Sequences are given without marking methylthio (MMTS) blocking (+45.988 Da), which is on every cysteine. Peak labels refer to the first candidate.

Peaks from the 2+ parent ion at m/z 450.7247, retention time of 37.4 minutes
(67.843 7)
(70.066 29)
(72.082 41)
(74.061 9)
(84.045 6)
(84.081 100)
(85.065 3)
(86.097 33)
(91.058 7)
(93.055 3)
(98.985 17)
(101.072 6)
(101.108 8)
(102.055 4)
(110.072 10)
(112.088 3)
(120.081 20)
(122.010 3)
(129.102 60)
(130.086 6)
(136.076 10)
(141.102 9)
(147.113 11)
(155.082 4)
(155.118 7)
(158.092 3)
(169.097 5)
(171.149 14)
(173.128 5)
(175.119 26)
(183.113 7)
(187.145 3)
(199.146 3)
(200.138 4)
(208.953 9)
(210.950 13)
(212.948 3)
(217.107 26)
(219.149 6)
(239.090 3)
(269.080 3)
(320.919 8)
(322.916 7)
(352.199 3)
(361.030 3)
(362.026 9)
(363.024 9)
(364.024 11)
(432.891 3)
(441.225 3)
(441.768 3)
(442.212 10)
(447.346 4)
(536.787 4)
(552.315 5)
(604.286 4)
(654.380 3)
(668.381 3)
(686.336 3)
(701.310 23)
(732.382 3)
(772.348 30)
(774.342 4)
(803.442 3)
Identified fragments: y1+ at 175.119, y4+ at 552.315, y5+ at 701.310, y6+ at 772.348, b2+ at 200.138, y1-NH3+ at 158.092, b2-NH3+ at 183.113, a1+ at 101.108, parent-NH3++ at 442.212, imm(T) at 74.061, imm(K-NH3) at 84.081, imm(L/I) at 86.097, imm(R-NH3) at 112.088, imm(Y) at 136.076
First choice: KACTYIR (probable, 95%)
Calculated mass: 899.4357 Da
Matched intensity: 38%
Bonds covered: 4 of 6
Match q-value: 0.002
Observed mass: 899.435 Da
Order not fixed by the main ion series: T4-I6

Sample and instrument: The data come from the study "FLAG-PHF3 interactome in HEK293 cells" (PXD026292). The sample under study is from Homo sapiens. Digestion protease: trypsin. Tandem mass spectra were obtained on Q Exactive by means of HCD fragmentation.